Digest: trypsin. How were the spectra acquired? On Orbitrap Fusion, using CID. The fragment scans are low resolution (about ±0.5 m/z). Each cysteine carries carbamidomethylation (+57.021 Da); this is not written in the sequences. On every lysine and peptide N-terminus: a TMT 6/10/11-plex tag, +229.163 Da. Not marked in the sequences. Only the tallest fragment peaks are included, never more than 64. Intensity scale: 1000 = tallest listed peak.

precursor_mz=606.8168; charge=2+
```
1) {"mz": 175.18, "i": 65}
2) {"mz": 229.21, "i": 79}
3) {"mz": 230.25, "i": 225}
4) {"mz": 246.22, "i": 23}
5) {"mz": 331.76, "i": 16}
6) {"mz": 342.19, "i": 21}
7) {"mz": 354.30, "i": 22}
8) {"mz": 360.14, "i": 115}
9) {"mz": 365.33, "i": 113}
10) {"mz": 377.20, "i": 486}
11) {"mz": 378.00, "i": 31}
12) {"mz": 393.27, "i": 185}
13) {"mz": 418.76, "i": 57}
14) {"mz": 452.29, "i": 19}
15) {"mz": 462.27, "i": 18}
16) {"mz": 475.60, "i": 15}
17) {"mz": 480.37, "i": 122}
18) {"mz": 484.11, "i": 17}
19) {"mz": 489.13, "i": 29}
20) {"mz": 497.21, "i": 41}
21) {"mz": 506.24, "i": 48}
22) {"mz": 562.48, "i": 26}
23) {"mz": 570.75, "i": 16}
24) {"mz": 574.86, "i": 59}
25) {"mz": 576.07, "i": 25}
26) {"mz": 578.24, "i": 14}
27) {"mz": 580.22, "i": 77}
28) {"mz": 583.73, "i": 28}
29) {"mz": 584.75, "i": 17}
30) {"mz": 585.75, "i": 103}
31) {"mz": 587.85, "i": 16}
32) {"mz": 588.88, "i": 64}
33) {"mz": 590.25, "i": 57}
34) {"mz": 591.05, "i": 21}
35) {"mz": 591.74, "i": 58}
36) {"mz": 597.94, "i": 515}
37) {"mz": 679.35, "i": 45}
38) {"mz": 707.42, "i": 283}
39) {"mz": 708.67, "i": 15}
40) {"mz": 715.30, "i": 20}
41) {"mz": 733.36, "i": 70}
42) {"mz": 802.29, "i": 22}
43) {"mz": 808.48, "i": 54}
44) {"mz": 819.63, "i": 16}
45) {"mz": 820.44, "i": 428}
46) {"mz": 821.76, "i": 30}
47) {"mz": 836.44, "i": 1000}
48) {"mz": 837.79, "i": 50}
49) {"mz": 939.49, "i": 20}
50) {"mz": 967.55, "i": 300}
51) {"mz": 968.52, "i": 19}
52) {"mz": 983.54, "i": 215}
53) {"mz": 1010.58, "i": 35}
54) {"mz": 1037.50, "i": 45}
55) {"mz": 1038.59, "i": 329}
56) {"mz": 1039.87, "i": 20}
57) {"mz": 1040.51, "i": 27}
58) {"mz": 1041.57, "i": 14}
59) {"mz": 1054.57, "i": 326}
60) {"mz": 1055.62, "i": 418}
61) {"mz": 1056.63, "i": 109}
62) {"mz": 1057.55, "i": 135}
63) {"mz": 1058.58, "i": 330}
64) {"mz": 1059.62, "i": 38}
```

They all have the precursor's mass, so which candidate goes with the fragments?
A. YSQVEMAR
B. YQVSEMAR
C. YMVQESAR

Answer: A
Totals of matched b and y ions: 12 for A, 10 for B and 8 for C.

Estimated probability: 99%
Fragment assignments: 836.44 -> b5, 597.94 -> p-H2O^2+, 377.20 -> y3, 820.44 -> y7, 1038.59 -> b7, 967.55 -> b6, 707.42 -> b4, 393.27 -> b1, 480.37 -> b2, 360.14 -> y3-NH3, 365.33 -> a1, 229.21 -> y2-NH3, 733.36 -> y6, 175.18 -> y1, 590.25 -> b3-H2O, 808.48 -> a5, 506.24 -> y4, 1010.58 -> a7, 378.00 -> y3 iso1, 246.22 -> y2, 939.49 -> a6, 968.52 -> b6 iso1, 452.29 -> a2, 462.27 -> b2-H2O